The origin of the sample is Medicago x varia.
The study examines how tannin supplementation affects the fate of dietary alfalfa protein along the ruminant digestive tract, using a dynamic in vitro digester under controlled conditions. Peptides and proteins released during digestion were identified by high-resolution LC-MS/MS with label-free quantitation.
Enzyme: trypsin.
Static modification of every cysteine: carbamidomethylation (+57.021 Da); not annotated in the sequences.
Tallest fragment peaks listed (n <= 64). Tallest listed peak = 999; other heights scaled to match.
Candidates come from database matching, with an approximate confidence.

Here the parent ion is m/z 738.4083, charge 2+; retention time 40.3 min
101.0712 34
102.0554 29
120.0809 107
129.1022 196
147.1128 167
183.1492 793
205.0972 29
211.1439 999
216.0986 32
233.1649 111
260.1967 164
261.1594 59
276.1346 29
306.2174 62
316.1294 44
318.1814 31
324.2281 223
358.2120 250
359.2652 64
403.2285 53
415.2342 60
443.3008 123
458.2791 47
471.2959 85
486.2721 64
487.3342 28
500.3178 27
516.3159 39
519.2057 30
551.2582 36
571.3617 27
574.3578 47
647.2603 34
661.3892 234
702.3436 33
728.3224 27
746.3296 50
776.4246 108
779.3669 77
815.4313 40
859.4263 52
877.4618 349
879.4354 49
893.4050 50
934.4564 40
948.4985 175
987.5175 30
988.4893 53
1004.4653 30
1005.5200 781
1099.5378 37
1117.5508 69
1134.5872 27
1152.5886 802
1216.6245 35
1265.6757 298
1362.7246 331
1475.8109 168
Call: LPLFGATDSSQVLK - confident, 99%
PTMs: none | Monoisotopic mass: 1474.8031 Da | Error: -0.7 ppm | Explained intensity: 89% | Cleavages seen: 11 of 13 | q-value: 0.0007 | Measured neutral mass: 1474.802 Da
Labelled peaks: immonium Q = 101.0712, immonium F = 120.0809, y1-H2O+ = 129.1022, y1+ = 147.1128, a2+ = 183.1492, internal FG = 205.0972, b2+ = 211.1439, internal SQ = 216.0986, internal LF-CO = 233.1649, y2+ = 260.1967, internal LF = 261.1594, internal FGA = 276.1346, b3-H2O+ = 306.2174, internal LFG = 318.1814, b3+ = 324.2281, internal PLF = 358.2120, y3+ = 359.2652, internal PLFG = 415.2342, a4+ = 443.3008, b4+ = 471.2959, internal PLFGA = 486.2721, y5+ = 574.3578, y6+ = 661.3892, b8+ = 815.4313, y8+ = 877.4618, y9+ = 948.4985, y10-H2O+ = 987.5175, y10-NH3+ = 988.4893, y10+ = 1005.5200, b11-H2O+ = 1099.5378, b11+ = 1117.5508, y11-H2O+ = 1134.5872, y11+ = 1152.5886, b12+ = 1216.6245, y12+ = 1265.6757, y13+ = 1362.7246, p+ = 1475.8109